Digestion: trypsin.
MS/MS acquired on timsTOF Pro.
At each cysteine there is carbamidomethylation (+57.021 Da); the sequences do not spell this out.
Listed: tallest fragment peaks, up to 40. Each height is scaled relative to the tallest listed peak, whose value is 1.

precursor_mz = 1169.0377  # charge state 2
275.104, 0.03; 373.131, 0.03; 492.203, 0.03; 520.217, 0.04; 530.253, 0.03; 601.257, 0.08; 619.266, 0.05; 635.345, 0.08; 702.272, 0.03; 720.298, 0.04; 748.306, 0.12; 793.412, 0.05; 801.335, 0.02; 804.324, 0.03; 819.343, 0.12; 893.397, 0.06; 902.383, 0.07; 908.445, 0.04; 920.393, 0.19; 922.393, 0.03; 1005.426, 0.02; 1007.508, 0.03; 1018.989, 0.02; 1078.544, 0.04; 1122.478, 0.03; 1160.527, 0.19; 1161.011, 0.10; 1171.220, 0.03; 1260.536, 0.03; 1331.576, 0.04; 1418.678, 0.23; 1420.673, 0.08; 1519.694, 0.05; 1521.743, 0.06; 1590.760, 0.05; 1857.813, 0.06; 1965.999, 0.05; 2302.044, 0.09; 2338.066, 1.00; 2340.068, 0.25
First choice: DGEAFVEATPENAVNGTYPLSR [fairly confident]
Modified residues: none; Formula: C101H153N27O37; Precursor mass error: -13.4 ppm; Matched intensity: 30%; Bonds covered: 9 of 21; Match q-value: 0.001; Order taken from the database: D1-A4, F5-V6, P10-N12, V14-N15, G16-T17, Y18-R22
Peaks accounted for:
mz,ion
635.345,y5
793.412,y7
373.131,b4
619.266,b6
748.306,b7
819.343,b8
920.393,b9
1260.536,b12
1331.576,b13
601.257,b6-H2O
801.335,b8-H2O
902.383,b9-H2O
1160.527,p-NH3++